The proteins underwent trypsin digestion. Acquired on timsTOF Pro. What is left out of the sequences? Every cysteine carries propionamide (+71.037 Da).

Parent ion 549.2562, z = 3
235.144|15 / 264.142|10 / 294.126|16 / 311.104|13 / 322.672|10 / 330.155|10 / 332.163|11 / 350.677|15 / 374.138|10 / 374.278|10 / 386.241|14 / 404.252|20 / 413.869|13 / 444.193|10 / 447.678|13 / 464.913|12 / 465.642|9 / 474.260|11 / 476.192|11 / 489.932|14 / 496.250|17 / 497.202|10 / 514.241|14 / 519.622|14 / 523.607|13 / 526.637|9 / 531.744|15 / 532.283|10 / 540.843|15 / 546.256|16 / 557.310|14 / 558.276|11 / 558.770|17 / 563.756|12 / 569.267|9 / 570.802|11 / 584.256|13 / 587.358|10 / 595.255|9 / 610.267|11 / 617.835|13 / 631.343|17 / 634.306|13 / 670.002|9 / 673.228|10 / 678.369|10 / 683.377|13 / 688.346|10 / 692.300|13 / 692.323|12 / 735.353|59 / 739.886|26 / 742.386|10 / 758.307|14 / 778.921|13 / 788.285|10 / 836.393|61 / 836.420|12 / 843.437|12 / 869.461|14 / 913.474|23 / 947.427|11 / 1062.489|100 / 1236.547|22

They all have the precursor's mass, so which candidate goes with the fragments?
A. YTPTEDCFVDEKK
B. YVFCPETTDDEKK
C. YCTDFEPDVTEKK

YVFCPETTDDEKK, candidate B.

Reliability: confident
Fragment ions:
235.144 → a2
386.241 → y3-18
404.252 → y3
531.744 → y9^2
584.256 → b4
610.267 → y10-17^2
634.306 → y5
692.300 → y11^2
735.353 → y6
836.393 → y7
947.427 → y8-18
1062.489 → y9
1236.547 → y10